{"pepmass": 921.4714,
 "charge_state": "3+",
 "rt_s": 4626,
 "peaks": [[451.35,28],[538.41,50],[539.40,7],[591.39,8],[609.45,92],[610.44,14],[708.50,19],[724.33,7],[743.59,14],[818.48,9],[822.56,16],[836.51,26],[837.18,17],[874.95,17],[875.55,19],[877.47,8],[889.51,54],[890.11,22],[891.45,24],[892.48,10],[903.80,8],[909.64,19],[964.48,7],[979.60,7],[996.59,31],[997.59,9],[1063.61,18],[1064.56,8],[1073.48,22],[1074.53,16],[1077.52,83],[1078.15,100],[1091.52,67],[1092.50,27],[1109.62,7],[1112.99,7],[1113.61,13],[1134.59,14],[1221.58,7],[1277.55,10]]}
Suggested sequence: MSGDLSSNVTVSVTSSTISSNVASK(tmtpro)
Certainty: 0.99
PTMs: a TMTpro tag on K25; Calculated mass: 2761.3976 Da; Error: -1.9 ppm; Bonds covered: 11 of 24; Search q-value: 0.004; From protein: Keratin, type II cytoskeletal 2 epidermal (KRT2, P35908); Organism: Homo sapiens; Neutral mass: 2761.392 Da
Explained peaks:
y3	609.45
b22++	1077.52
b11	1091.52
y2	538.41
y7	996.59
y1	451.35
b11 M+1	1092.50
y14++	836.51
b9	891.45
b11-H2O	1073.48
y6	909.64
y4	708.50
b18-H2O++	874.95
y5	822.56
y3 M+1	610.44
y12++	743.59
b9 M+1	892.48
b13	1277.55
y7 M+1	997.59
b17-H2O++	818.48
y7-NH3	979.60
b15-H2O++	724.33
a10	964.48
b23++	1112.99
y2 M+1	539.40
y8	1109.62

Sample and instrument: The sample comes from Homo sapiens. Sample details: strain: Ramos; material: cells; extract: streptavidin enrichment of probe-labelled proteins (protein-directed ABPP); method: TMT multiplex, MS3, Orbitrap; multiplexed conditions: DMSO or competitors FWG-1A, FWG-1B, FWG-2A, FWG-2B (50 µM, 3 h) followed by alkyne probes FWG-3A, FWG-3B, FWG-4A, FWG-4B (10 µM, 1 h); fraction: 07. Protease for the digest: trypsin. Fragmentation = CID. MS2 resolution: low (0.5 m/z tolerance).